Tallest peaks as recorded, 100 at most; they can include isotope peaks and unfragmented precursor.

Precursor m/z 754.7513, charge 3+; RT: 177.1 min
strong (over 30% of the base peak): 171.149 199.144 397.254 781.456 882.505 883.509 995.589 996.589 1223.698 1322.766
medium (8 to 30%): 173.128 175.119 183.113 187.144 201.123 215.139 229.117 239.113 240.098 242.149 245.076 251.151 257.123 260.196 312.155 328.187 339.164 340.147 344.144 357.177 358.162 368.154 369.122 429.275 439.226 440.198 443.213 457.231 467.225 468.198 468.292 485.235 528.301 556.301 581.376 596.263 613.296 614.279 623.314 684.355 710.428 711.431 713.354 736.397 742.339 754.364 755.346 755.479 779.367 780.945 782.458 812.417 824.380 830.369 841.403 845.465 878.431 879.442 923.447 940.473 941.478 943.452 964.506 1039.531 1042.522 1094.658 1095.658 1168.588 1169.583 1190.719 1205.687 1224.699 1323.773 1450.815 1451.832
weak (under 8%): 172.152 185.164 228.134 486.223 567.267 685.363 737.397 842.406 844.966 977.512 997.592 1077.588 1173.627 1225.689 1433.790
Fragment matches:
- 260.196: y2
- 397.254: y3
- 468.292: y4
- 581.376: y5
- 781.456: y7
- 882.505: y8
- 995.589: y9
- 1094.658: y10
- 1223.698: y11
- 1322.766: y12
- 1450.815: y13
- 199.144: b2
- 328.187: b3
- 443.213: b4
- 556.301: b5
- 684.355: b6
- 812.417: b7
- 940.473: b8
- 1039.531: b9
- 1168.588: b10
- 1205.687: y11-H2O
- 1433.790: y13-NH3
- 780.945: y14-H2O²⁺
- 844.966: y15-H2O²⁺
- 845.465: y15-NH3²⁺
- 923.447: b8-NH3
- 171.149: a2
- 528.301: a5
- 187.144: internal-LT-CO
- 201.123: internal-VE-CO
- 215.139: internal-LT
- 228.134: internal-QV
- 229.117: internal-VE
- 242.149: internal-LQ
- 245.076: internal-ED
- 251.151: internal-HL
- 257.123: internal-QQ
- 340.147: internal-EDL-H2O
- 344.144: internal-VED
- 357.177: internal-DLQ
- 358.162: internal-EDL
- 457.231: internal-VEDL
- 485.235: internal-DLQQ
- 486.223: internal-EDLQ
- 172.152: a2+i
- 685.363: b6+i
- 782.458: y7+i
- 883.509: y8+i
- 941.478: b8+i
- 996.589: y9+i
- 997.592: y9+2i
- 1095.658: y10+i
- 1169.583: b10+i
- 1224.699: y11+i
- 1323.773: y12+i
Likeliest peptide: VVEDLQQQVEVLTAELAHLK
Posterior probability: 99%
Molecular formula: C100H168N26O33
Calculated mass: 2261.2267 Da
Error: +2.4 ppm
Bond coverage: 16 of 19
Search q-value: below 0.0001
Protein: Kinectin 1 (ktn1, E7F049)
Position in protein: 825-844
Taxon: Danio rerio

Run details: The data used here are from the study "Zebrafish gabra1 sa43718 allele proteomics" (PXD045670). Taxonomy: Danio rerio. Experimental condition: material: whole brain homogenate. Proteolysis: trypsin. For these measurements the instrument was Q Exactive.